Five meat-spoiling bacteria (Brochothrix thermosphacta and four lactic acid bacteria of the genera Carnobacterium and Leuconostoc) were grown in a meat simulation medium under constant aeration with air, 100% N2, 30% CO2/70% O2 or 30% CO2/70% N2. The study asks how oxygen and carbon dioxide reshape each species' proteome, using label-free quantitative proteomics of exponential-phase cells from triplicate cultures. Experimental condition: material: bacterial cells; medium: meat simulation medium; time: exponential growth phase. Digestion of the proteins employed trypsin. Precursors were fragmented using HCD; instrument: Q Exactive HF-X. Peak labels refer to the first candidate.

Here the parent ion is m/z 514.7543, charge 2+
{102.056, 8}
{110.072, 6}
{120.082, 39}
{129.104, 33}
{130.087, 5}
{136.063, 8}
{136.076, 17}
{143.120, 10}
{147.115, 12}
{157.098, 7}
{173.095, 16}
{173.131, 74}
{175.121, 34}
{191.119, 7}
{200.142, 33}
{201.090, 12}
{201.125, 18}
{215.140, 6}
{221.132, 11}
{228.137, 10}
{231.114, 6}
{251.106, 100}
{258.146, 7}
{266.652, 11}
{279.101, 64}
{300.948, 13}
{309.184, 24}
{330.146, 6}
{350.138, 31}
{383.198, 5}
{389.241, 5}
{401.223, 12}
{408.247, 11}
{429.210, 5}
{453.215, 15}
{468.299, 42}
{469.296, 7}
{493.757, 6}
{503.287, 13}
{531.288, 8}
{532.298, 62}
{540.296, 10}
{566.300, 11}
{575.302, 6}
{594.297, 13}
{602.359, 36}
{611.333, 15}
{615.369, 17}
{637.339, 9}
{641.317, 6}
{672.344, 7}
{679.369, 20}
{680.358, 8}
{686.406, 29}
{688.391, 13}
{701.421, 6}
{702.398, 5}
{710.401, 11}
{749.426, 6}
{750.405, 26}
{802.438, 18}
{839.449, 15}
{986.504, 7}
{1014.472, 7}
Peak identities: 175.121 -> y1 +R, 532.298 -> y4 +PLM(+15.99), 266.652 -> y4^2, 679.369 -> y5 +F, 750.405 -> y6 +A, 279.101 -> b2 +DY, 350.138 -> b3 +A, 468.299 -> y4-CH4SO, 615.369 -> y5-CH4SO, 686.406 -> y6-CH4SO, 251.106 -> a2, 120.082 -> imm. F, 136.076 -> imm. Y
Call: DYAFPLM(+15.99)R
Chance of being right: 95%
Mods: oxidation on M7; Elemental formula: C47H69N11O13S; Error: +13.9 ppm; Share of listed intensity explained: 44%; Cleavages seen: 4 of 7; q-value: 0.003; Measured neutral mass: 1027.494 Da; Order not shown by the fragments: D1-Y2, P5-M7
Further peaks fit a co-eluting peptide: SIGVSNFEVAHLDR (3+), giving 201.125 -> b2, 258.146 -> b3, 540.296 -> y4, 611.333 -> y5, 710.401 -> y6, 839.449 -> y7